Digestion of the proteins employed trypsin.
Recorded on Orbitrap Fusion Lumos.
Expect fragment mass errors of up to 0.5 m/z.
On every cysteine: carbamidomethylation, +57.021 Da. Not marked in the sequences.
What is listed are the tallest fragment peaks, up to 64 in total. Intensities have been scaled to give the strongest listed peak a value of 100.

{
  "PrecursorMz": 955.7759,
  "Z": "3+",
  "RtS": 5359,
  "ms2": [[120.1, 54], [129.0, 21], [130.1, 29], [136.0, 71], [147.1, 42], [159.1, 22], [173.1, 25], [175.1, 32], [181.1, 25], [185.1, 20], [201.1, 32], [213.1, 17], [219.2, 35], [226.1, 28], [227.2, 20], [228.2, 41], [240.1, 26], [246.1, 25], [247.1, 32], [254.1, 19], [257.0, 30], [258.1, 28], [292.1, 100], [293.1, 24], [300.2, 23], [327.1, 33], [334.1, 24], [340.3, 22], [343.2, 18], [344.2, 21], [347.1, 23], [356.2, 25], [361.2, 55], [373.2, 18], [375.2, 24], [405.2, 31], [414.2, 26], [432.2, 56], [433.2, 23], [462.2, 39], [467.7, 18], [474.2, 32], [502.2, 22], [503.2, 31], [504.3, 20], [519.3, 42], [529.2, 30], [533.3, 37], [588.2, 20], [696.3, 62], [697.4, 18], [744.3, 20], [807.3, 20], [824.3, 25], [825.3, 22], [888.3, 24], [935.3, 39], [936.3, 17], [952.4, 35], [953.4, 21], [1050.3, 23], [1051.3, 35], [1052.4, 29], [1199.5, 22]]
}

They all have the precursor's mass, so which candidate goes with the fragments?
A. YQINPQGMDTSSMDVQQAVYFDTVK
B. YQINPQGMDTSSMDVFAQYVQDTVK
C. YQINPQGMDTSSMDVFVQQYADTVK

It is C, YQINPQGMDTSSMDVFVQQYADTVK. Matched fragment ions of the b and y series: 8 for A, 9 for B and 13 for C.

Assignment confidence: 99%
Peaks accounted for:
imm. F: 120.1
y1-H2O: 129.0
imm. Y: 136.0
y1: 147.1
y2-H2O: 228.2
y2: 246.1
b2: 292.1
y3: 347.1
b3: 405.2
y4: 462.2
b4-NH3: 502.2
b4: 519.3
y5: 533.3
a5: 588.2
y6: 696.3
y6 iso1: 697.4
b6: 744.3
y7: 824.3
y8: 952.4
y8 iso1: 953.4
y9: 1051.3
y9 iso1: 1052.4